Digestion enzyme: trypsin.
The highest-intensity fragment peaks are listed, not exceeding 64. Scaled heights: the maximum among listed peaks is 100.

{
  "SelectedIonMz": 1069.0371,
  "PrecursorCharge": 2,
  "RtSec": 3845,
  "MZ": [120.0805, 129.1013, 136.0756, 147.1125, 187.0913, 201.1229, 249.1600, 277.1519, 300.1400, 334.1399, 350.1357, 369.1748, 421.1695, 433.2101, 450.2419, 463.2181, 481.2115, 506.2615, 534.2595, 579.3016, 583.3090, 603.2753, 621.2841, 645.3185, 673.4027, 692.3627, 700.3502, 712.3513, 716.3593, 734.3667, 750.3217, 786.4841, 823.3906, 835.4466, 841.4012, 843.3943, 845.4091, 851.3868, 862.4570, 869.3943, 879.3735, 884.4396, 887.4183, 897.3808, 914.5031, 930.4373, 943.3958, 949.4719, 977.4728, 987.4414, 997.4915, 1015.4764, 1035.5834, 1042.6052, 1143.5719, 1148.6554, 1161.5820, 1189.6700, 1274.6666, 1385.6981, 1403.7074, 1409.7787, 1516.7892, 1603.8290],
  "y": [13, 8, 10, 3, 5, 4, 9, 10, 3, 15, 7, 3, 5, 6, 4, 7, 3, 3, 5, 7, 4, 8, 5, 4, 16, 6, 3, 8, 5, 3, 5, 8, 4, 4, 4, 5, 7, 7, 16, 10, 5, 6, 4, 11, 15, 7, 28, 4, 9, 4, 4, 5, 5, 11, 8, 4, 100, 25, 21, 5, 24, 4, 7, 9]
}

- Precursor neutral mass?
  A neutral mass of 2136.060 Da follows from (m/z − 1.00728) × 2.

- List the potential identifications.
  LYADASIEIPSDGLLEMTAK [very strong]

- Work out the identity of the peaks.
  147.1125 [y1] | 450.2419 [y4] | 692.3627 [y6] | 862.4570 [y8] | 1161.5820 [y11] | 1274.6666 [y12] | 1403.7074 [y13] | 1516.7892 [y14] | 1603.8290 [y15] | 277.1519 [b2] | 463.2181 [b4] | 534.2595 [b5] | 621.2841 [b6] | 734.3667 [b7] | 129.1013 [y1-H2O] | 201.1229 [y2-NH3] | 433.2101 [y4-NH3] | 1143.5719 [y11-H2O] | 1385.6981 [y13-H2O] | 603.2753 [b6-H2O] | 716.3593 [b7-H2O] | 845.4091 [b8-H2O] | 249.1600 [a2] | 506.2615 [a5] | 350.1357 [internal YAD] | 421.1695 [internal YADA] | 583.3090 [internal PSDGLL] | 136.0756 [Y immonium]

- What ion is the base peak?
  m/z 1161.5820 is labelled y11, which refers to the last 11 residues (PSDGLLEMTAK), charge 1+.

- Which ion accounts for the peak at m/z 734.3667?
  The ion b7 gives the peak at m/z 734.3667; it corresponds to the first 7 residues (LYADASI), charge 1+.

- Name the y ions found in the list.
  y1, y4, y6, y8, y11, y12, y13, y14 and y15.